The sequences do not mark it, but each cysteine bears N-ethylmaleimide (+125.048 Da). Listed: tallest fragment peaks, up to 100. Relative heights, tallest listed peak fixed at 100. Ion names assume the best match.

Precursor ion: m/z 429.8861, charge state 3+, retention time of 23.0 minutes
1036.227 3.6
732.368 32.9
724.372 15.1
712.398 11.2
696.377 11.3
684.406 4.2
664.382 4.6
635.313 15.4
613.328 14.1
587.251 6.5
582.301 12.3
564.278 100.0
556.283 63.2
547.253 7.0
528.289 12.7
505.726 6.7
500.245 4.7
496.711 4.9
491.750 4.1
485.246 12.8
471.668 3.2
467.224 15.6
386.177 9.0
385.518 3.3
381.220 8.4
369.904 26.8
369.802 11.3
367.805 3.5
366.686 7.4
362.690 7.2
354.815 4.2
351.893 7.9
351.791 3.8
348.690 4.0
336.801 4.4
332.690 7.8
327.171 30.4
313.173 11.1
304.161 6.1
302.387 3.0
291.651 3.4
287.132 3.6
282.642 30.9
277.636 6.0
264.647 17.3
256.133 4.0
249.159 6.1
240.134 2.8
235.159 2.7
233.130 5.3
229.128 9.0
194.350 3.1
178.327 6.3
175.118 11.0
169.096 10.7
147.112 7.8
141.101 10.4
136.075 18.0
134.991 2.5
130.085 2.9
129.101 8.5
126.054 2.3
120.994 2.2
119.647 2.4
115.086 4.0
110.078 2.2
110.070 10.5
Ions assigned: y1 +R (175.12) | y2 +E (304.16) | y3 +Y (467.22) | y4 +P (564.28) | y4^2 (282.64) | y5 +A (635.31) | y6 +P (732.37) | y6^2 (366.69) | b4 (386.18) | b5 +V (485.25) | b6 +A (556.28) | b7^2 +P (327.17) | b8 +A (724.37) | b8^2 (362.69) | y2-17 (287.13) | y4-17 (547.25) | y9-18^2 (500.25) | a6 (528.29) | a8 (696.38) | int AP-28 (141.10) | int AP (169.10) | int APA (240.13) | imm(Y) (136.08)
Candidates:
- GGRDVAPAPYER 99%
Formula: C55H86N18O18 | Theoretical neutral mass: 1286.6367 Da | Precursor error: -0.2 ppm | Backbone bonds with an ion: 8 of 11 | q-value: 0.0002 | Stretches of unproven order: G1-D4

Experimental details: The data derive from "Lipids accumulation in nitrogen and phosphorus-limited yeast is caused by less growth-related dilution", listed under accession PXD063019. Species listed for the study: Yarrowia lipolytica and Rhodotorula toruloides. Sample conditions: strain: IFO0880; material: cells; method: label-free data-dependent acquisition, Orbitrap Fusion Lumos. The enzyme used for digestion was trypsin. Tandem mass spectra were obtained by HCD.